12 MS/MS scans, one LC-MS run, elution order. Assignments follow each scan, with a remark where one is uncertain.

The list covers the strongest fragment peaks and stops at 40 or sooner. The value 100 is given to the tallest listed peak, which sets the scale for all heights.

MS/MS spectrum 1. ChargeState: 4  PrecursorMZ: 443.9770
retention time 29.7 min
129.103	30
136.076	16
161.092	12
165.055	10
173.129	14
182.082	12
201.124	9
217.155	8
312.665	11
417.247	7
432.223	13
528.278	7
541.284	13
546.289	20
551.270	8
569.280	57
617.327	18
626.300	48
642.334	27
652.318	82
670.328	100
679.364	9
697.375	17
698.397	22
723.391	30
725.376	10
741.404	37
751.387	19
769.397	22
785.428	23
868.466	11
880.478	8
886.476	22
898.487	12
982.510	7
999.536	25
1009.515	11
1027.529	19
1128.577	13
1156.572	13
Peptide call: EERKRAQEEAERLE
Match probability: 90%
Monoisotopic mass: 1771.8813 Da
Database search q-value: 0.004
Neutral mass: 1771.879 Da
Identified fragments:
  417.247 y(3)
  546.289 y(4)
  617.327 y(5)
  898.487 b(7)
  1027.529 b(8)
  1156.572 b(9)
  528.278 y(4)-H2O
  880.478 b(7)-H2O
  1009.515 b(8)-H2O
  999.536 a(8)
  1128.577 a(9)

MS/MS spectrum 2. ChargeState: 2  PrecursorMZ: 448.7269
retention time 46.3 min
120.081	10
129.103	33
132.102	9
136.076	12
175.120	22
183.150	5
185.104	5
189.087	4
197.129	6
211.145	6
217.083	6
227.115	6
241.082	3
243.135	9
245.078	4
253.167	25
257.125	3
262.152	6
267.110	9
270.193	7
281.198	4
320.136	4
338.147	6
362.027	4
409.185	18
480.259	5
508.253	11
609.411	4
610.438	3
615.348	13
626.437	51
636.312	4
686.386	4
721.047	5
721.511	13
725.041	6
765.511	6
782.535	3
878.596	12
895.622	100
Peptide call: HEAAVQEL
Match probability: 99%
Monoisotopic mass: 895.4399 Da
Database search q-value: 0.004
Neutral mass: 895.439 Da
Identified fragments:
  132.102 y(1)
  267.110 b(2)
  338.147 b(3)
  409.185 b(4)
  508.253 b(5)
  636.312 b(6)
  243.135 y(2)-H2O
  320.136 b(3)-H2O
  480.259 a(5)

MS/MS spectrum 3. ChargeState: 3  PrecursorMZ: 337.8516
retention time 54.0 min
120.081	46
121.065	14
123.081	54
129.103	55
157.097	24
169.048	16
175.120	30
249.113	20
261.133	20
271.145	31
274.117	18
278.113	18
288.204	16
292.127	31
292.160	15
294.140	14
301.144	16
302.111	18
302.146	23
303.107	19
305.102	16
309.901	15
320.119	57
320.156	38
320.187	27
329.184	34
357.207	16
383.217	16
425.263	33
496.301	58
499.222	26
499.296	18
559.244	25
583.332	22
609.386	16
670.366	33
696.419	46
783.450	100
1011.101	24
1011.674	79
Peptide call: MPSSLAHRI
Match probability: 99%
Monoisotopic mass: 1010.5331 Da
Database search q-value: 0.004
Neutral mass: 1010.533 Da
Identified fragments:
  288.204 y(2)
  425.263 y(3)
  496.301 y(4)
  609.386 y(5)
  696.419 y(6)
  783.450 y(7)

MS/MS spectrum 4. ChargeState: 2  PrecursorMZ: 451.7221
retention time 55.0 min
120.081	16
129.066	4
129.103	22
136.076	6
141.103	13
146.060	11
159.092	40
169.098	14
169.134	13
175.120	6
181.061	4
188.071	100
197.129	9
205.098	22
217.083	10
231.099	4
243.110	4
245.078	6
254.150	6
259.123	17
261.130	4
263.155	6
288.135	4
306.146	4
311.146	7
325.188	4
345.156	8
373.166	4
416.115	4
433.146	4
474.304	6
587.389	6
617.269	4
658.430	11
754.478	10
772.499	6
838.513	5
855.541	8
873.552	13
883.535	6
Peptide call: APVGSQGTW
Match probability: 99%
Monoisotopic mass: 901.4294 Da
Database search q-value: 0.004
Neutral mass: 901.430 Da
Identified fragments:
  205.098 y(1)
  306.146 y(2)
  169.098 b(2)
  325.188 b(4)
  288.135 y(2)-H2O
  345.156 y(3)-H2O
  617.269 y(6)-H2O
  141.103 a(2)
  254.150 internal-PVG
  159.092 immonium W

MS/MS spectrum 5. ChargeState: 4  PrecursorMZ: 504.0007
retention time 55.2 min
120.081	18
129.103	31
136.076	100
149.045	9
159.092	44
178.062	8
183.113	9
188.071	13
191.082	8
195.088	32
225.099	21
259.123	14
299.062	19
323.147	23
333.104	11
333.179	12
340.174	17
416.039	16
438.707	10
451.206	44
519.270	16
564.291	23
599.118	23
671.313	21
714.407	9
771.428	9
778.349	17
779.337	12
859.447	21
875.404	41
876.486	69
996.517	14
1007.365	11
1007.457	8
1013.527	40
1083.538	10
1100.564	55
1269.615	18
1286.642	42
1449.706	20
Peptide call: GHQQLYWSHPRKFGQGS
Match probability: 98%
Monoisotopic mass: 2011.9765 Da
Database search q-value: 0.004
Neutral mass: 2011.974 Da
Identified fragments:
  1013.527 y(9)
  1100.564 y(10)
  1286.642 y(11)
  1449.706 y(12)
  195.088 b(2)
  323.147 b(3)
  451.206 b(4)
  564.291 b(5)
  859.447 y(8)-NH3
  1083.538 y(10)-NH3
  1269.615 y(11)-NH3
  225.099 internal-SH
  714.407 internal-PRKFGQ
  120.081 immonium F
  136.076 immonium Y
  159.092 immonium W

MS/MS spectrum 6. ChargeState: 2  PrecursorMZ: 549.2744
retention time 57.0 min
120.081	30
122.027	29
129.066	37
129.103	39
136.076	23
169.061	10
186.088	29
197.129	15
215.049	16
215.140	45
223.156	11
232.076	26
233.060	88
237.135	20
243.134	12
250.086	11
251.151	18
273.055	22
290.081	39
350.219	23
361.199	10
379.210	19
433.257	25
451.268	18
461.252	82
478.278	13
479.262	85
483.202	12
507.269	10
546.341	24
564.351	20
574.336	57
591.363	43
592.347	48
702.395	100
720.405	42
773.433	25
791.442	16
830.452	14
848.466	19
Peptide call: EIVHIQAGQC
Match probability: 50%
Next best: EIVHLQAGQC (confidence 50%)
Mass alone cannot separate the I and L versions.
Neutral mass: 1096.534 Da
Identified fragments (best match):
  122.027 y(1)
  250.086 y(2)
  243.134 b(2)
  479.262 b(4)
  592.347 b(5)
  720.405 b(6)
  791.442 b(7)
  848.466 b(8)
  232.076 y(2)-H2O
  233.060 y(2)-NH3
  290.081 y(3)-NH3
  461.252 b(4)-H2O
  574.336 b(5)-H2O
  702.395 b(6)-H2O
  773.433 b(7)-H2O
  830.452 b(8)-H2O
  215.140 a(2)
  451.268 a(4)
  564.351 a(5)
  129.066 internal-AG
  186.088 internal-GQ
  223.156 internal-HI-CO
  237.135 internal-VH
  251.151 internal-HI
  350.219 internal-IVH
  379.210 internal-HIQ
  478.278 internal-VHIQ

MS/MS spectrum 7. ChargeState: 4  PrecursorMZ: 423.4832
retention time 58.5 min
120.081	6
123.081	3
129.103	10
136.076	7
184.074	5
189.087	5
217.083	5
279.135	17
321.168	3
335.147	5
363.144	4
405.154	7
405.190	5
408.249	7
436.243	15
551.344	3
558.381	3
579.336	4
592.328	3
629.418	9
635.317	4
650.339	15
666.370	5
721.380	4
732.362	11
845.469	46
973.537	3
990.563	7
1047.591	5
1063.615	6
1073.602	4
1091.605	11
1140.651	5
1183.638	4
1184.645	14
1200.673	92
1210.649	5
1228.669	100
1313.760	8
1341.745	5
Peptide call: ARAHVDALRTHLAPY
Match probability: 98%
Monoisotopic mass: 1689.9063 Da
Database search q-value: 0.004
Neutral mass: 1689.904 Da
Identified fragments:
  279.135 y(2)
  436.243 b(4)
  650.339 b(6)
  721.380 b(7)
  990.563 b(9)
  1091.605 b(10)
  1228.669 b(11)
  1341.745 b(12)
  973.537 b(9)-NH3
  1073.602 b(10)-H2O
  1210.649 b(11)-H2O
  408.249 a(4)
  1063.615 a(10)
  1200.673 a(11)
  1313.760 a(12)
  136.076 immonium Y

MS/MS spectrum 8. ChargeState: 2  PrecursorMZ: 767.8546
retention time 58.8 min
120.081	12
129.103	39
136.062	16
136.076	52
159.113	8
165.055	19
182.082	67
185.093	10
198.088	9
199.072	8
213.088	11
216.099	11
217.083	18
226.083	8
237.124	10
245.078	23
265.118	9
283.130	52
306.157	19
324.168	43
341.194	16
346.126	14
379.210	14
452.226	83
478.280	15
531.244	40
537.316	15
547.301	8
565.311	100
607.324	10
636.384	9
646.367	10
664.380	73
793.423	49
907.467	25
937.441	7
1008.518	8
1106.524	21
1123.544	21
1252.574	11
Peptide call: SVHQLVENTDETY
Match probability: 99%
Monoisotopic mass: 1533.6947 Da
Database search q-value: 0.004
Neutral mass: 1533.695 Da
Identified fragments:
  182.082 y(1)
  283.130 y(2)
  324.168 b(3)
  452.226 b(4)
  565.311 b(5)
  664.380 b(6)
  793.423 b(7)
  907.467 b(8)
  1008.518 b(9)
  1123.544 b(10)
  1252.574 b(11)
  265.118 y(2)-H2O
  306.157 b(3)-H2O
  547.301 b(5)-H2O
  646.367 b(6)-H2O
  1106.524 b(10)-NH3
  159.113 a(2)
  537.316 a(5)
  636.384 a(6)
  198.088 internal-NT-H2O
  199.072 internal-TD-H2O
  216.099 internal-NT
  217.083 internal-TD
  245.078 internal-DE
  346.126 internal-TDE
  379.210 internal-HQL
  478.280 internal-VHQL
  136.076 immonium Y

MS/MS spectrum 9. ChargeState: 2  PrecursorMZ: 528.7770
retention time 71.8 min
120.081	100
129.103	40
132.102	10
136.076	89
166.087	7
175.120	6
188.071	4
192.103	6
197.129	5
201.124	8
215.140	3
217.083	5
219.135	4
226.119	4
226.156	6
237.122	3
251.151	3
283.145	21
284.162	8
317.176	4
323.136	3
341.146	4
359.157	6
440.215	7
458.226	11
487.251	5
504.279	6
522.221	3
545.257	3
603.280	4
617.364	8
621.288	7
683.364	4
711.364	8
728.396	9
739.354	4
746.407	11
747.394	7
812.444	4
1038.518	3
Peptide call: YTSHLHVSL
Match probability: 90%
Monoisotopic mass: 1055.5400 Da
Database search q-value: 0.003
Neutral mass: 1055.539 Da
Identified fragments:
  132.102 y(1)
  219.135 y(2)
  739.354 b(6)
  201.124 y(2)-H2O
  237.122 a(2)
  136.076 immonium Y

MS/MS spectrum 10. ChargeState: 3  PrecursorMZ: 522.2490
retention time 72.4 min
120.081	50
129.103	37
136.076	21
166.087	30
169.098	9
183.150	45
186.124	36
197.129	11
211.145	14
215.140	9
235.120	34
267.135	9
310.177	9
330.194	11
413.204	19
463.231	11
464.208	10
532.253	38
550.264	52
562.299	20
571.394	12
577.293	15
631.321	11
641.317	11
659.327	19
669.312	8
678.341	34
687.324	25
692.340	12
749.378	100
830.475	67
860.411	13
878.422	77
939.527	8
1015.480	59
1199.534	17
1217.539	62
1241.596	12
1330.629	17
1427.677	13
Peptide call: HPISDHEATLRCW
Match probability: 50%
Next best: HPLSDHEATLRCW (confidence 50%)
Mass alone cannot separate the I and L versions.
Neutral mass: 1563.725 Da
Identified fragments (best match):
  464.208 y(3)
  577.293 y(4)
  678.341 y(5)
  749.378 y(6)
  878.422 y(7)
  1015.480 y(8)
  1217.539 y(10)
  1330.629 y(11)
  1427.677 y(12)
  235.120 b(2)
  550.264 b(5)
  687.324 b(6)
  860.411 y(7)-H2O
  1199.534 y(10)-H2O
  330.194 b(3)-H2O
  532.253 b(5)-H2O
  669.312 b(6)-H2O
  659.327 a(6)
  183.150 internal-PI-CO
  197.129 internal-TL-H2O
  211.145 internal-PI
  215.140 internal-TL
  413.204 internal-PISD

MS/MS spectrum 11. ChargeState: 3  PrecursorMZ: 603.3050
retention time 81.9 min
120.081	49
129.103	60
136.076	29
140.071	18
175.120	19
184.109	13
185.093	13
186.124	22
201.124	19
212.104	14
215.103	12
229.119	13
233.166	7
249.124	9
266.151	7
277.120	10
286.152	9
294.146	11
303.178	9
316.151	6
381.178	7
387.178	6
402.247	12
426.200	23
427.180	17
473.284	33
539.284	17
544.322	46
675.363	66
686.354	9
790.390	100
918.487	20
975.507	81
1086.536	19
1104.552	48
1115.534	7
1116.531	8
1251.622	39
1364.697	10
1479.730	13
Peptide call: QTVDLFEGKDMAAVQR
Match probability: 99%
Monoisotopic mass: 1806.8934 Da
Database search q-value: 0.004
Neutral mass: 1806.893 Da
Identified fragments:
  175.120 y(1)
  303.178 y(2)
  402.247 y(3)
  473.284 y(4)
  544.322 y(5)
  675.363 y(6)
  790.390 y(7)
  918.487 y(8)
  975.507 y(9)
  1104.552 y(10)
  1251.622 y(11)
  1364.697 y(12)
  1479.730 y(13)
  286.152 y(2)-NH3
  1086.536 y(10)-H2O
  212.104 b(2)-H2O
  426.200 b(4)-H2O
  427.180 b(4)-NH3
  539.284 b(5)-H2O
  686.354 b(6)-H2O
  1115.534 b(10)-H2O
  1116.531 b(10)-NH3
  186.124 internal-GK
  201.124 internal-TV
  215.103 internal-VD
  229.119 internal-DL
  249.124 internal-FE-CO
  277.120 internal-FE
  316.151 internal-TVD
  120.081 immonium F

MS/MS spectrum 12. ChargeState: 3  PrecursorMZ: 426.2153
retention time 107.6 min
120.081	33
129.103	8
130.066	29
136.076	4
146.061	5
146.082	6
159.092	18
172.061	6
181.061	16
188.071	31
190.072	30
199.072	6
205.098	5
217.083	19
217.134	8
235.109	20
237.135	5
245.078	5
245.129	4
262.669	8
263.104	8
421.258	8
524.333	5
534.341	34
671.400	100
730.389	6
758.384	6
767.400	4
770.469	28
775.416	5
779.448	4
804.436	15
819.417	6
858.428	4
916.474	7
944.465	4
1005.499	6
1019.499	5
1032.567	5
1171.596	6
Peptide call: DEDFVHLRVF
Match probability: 99%
Monoisotopic mass: 1275.6248 Da
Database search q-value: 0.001
Neutral mass: 1275.624 Da
Identified fragments:
  421.258 y(3)
  534.341 y(4)
  671.400 y(5)
  770.469 y(6)
  1032.567 y(8)
  245.078 b(2)
  217.083 a(2)
  235.109 internal-DF-CO
  237.135 internal-VH
  263.104 internal-DF
  120.081 immonium F

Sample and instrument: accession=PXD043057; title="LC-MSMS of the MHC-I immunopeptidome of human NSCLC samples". The biological source of the sample is Homo sapiens. Conditions of this sample: material: lung tumor tissue; clinical group: non-small cell lung carcinoma; extract: MHC class I immunoprecipitation (W6/32), eluted peptides. These peptides were analyzed without prior protease digestion. Instrument: orbitrap.